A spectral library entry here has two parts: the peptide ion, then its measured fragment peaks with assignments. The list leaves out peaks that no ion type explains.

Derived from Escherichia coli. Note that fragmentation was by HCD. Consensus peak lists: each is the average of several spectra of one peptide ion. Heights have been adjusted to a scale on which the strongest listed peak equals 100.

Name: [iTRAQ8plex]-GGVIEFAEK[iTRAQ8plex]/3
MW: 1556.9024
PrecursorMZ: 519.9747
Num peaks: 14
102.06 66 imm E
305.21 31 cleaved tag
362.23 25 b1+
419.26 43 b2+
451.32 70 y1+
461.25 10 internal IEFA
490.33 35 a3+
518.33 100 b3+
562.35 10 y2-H2O+
580.36 32 y2+
631.41 43 b4+
651.40 24 y3+
760.46 59 b5+
798.46 12 y4+
Confidence: 0.99